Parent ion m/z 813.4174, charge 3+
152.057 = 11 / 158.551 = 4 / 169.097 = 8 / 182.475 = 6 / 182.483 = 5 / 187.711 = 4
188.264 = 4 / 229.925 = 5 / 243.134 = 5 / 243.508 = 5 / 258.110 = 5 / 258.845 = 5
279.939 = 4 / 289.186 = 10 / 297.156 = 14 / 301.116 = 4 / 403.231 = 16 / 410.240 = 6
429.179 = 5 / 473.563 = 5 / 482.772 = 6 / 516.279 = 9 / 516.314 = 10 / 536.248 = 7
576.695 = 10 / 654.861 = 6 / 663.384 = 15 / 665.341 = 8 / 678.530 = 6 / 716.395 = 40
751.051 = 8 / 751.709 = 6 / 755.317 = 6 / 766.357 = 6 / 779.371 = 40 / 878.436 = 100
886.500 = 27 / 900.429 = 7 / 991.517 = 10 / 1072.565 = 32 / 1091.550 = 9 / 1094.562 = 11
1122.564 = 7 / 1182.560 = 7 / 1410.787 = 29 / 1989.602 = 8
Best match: GAPAISSTPAEAELAGEGISINTGPK
ID confidence: highly likely, 90%
Mods: none; Elemental formula: C104H172N28O39; Calculated monoisotopic mass: 2437.2336 Da; Precursor error: -1.3 ppm; Intensity explained: 25%; Source protein: Phosducin-like protein (Pdcl, Q9DBX2); Protein positions: 35-60; Stretches of unproven order: G1-A4, S6-E13, L14-A15, G16-E17, G18-I19, S20-I21, N22-K26
Ions assigned: 258.110 int AGE; 297.156 b4; 410.240 b5; 516.279 y5; 716.395 y7; 886.500 y9; 1072.565 y11; 1182.560 b13

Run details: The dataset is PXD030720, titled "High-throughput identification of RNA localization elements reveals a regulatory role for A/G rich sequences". The sample material stems from Mus musculus. Sample details: material: RNA pull-down eluate from differentiated neuronal cell lysate; extract: desthiobiotinylated RNA affinity purification. Proteins were digested with trypsin. Mass spectrometer: Q Exactive HF. Processing: isotope clusters collapsed and converted to charge 1; other peaks left as measured.